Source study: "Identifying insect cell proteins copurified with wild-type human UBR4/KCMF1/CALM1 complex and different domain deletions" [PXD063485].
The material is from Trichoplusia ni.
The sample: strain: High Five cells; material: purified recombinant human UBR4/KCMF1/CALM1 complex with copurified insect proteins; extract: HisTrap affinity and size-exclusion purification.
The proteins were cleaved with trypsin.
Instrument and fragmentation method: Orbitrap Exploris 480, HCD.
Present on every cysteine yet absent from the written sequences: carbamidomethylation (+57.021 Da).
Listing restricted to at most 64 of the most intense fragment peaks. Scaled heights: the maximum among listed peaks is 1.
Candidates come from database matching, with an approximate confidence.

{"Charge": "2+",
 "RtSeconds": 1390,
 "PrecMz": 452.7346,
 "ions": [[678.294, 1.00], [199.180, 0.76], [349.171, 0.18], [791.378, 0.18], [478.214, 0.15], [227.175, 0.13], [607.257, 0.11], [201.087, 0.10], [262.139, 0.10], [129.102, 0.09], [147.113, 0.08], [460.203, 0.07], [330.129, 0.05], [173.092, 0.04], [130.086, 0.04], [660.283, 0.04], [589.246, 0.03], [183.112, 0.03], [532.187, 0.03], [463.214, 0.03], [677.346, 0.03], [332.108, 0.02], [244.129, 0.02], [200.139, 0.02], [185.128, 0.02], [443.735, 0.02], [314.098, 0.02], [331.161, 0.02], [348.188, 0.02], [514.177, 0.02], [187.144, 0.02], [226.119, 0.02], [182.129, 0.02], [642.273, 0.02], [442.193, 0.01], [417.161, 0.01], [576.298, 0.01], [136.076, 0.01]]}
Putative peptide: LIAEESDK (very strong, 99%)
Calculated monoisotopic mass: 903.4549 Da
Matched intensity: 91%
Bonds covered: 7 of 7
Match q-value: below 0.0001
Protein: Tropomyosin-2 isoform X5 (LOC113503341, A0A7E5WJY4)
Taxon: Trichoplusia ni
Order not shown by the fragments: none
Ion assignments:
- 129.10: y1-H2O
- 130.09: y1-NH3
- 147.11: y1
- 173.09: int AE-CO
- 185.13: int IA
- 199.18: a2
- 201.09: int AE
- 227.18: b2
- 244.13: y2-H2O
- 262.14: y2
- 314.10: int ESD-H2O
- 330.13: int AEE
- 331.16: y3-H2O
- 332.11: int ESD
- 349.17: y3
- 417.16: int AEES
- 460.20: y4-H2O
- 478.21: y4
- 589.25: y5-H2O
- 607.26: y5
- 660.28: y6-H2O
- 678.29: y6
- 791.38: y7